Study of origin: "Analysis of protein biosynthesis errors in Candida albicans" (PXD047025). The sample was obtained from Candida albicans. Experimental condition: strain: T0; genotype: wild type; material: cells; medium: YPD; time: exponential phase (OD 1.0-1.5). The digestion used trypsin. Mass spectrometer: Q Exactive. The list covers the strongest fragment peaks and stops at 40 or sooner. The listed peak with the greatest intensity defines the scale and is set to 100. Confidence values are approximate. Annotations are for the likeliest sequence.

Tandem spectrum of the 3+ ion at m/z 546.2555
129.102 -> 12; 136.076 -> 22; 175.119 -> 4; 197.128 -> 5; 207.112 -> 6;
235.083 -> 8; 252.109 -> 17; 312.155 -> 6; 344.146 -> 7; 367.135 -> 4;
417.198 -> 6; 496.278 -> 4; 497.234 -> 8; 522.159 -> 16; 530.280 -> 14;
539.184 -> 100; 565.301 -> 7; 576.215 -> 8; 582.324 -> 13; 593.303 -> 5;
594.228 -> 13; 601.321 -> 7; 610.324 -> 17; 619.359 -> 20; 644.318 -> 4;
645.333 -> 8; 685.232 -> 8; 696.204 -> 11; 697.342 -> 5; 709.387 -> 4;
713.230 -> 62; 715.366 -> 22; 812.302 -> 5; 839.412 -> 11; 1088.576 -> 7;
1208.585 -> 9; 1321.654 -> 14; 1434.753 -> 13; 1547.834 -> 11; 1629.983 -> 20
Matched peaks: {"136.076": "Y immonium", "175.119": "y1", "207.112": "a2", "644.318": "y11++", "645.333": "y6", "839.412": "y7"}
Likeliest peptide: YADGFMIH[Carbamidomethyl]SGQPTR 0.40
Measured neutral mass: 1635.745 Da